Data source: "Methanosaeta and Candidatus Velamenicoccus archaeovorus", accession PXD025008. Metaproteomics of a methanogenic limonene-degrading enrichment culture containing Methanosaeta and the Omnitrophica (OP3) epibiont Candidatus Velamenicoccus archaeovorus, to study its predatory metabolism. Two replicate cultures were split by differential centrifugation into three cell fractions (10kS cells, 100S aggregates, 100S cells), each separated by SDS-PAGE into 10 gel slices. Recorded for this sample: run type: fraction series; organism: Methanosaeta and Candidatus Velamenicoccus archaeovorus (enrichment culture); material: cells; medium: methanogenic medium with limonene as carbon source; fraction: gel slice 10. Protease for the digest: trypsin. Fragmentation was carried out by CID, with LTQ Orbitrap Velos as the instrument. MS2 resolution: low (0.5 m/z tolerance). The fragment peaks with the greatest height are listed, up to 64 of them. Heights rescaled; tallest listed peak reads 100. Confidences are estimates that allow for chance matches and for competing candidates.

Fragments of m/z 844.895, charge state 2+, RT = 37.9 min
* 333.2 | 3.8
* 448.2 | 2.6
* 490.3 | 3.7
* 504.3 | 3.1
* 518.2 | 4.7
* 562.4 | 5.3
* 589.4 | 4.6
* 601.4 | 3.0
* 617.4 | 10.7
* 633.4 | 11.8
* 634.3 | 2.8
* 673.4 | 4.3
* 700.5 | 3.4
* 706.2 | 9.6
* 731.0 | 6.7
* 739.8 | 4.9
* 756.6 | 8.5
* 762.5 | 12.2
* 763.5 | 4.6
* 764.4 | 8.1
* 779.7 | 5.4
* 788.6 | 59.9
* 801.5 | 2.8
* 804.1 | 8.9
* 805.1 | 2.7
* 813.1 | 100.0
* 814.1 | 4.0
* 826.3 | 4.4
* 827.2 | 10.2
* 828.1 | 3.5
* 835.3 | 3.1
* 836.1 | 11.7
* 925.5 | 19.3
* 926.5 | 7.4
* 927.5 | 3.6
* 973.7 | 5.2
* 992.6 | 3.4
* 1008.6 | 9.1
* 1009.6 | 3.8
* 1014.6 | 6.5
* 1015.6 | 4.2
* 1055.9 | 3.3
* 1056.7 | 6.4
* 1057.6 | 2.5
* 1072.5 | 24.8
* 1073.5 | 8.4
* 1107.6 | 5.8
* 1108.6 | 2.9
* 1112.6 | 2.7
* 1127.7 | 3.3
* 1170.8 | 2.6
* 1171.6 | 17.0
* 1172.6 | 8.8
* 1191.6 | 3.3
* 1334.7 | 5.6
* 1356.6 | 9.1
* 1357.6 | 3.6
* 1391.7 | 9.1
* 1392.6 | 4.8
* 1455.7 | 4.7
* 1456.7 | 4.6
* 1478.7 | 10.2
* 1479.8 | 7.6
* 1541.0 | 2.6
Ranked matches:
#1 LPSGYVM(ox)YEANDVSK, probability 0.99
Modifications: oxidation on M7; Theoretical neutral mass: 1687.7763 Da; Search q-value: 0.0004
Fragment annotation:
* 333.2 | 3.8 y3
* 448.2 | 2.6 y4
* 490.3 | 3.7 a5
* 504.3 | 3.1 ?
* 518.2 | 4.7 b5
* 562.4 | 5.3 y5
* 589.4 | 4.6 a6
* 601.4 | 3.0 ?
* 617.4 | 10.7 b6
* 633.4 | 11.8 y6
* 634.3 | 2.8 y6 13C
* 673.4 | 4.3 ?
* 700.5 | 3.4 ?
* 706.2 | 9.6 ?
* 731.0 | 6.7 ?
* 739.8 | 4.9 ?
* 756.6 | 8.5 ?
* 762.5 | 12.2 y7
* 763.5 | 4.6 y7 13C
* 764.4 | 8.1 b7
* 779.7 | 5.4 ?
* 788.6 | 59.9 y14^2+
* 801.5 | 2.8 ?
* 804.1 | 8.9 ?
* 805.1 | 2.7 ?
* 813.1 | 100.0 ?
* 814.1 | 4.0 ?
* 826.3 | 4.4 ?
* 827.2 | 10.2 ?
* 828.1 | 3.5 ?
* 835.3 | 3.1 ?
* 836.1 | 11.7 p-H2O^2+
* 925.5 | 19.3 y8
* 926.5 | 7.4 y8 13C
* 927.5 | 3.6 b8
* 973.7 | 5.2 ?
* 992.6 | 3.4 ?
* 1008.6 | 9.1 ?
* 1009.6 | 3.8 ?
* 1014.6 | 6.5 ?
* 1015.6 | 4.2 ?
* 1055.9 | 3.3 ?
* 1056.7 | 6.4 b9
* 1057.6 | 2.5 b9 13C
* 1072.5 | 24.8 y9
* 1073.5 | 8.4 y9 13C
* 1107.6 | 5.8 ?
* 1108.6 | 2.9 ?
* 1112.6 | 2.7 ?
* 1127.7 | 3.3 b10
* 1170.8 | 2.6 ?
* 1171.6 | 17.0 y10
* 1172.6 | 8.8 y10 13C
* 1191.6 | 3.3 ?
* 1334.7 | 5.6 y11
* 1356.6 | 9.1 b12
* 1357.6 | 3.6 b12 13C
* 1391.7 | 9.1 y12
* 1392.6 | 4.8 y12 13C
* 1455.7 | 4.7 b13
* 1456.7 | 4.6 b13 13C
* 1478.7 | 10.2 y13
* 1479.8 | 7.6 y13 13C
* 1541.0 | 2.6 ?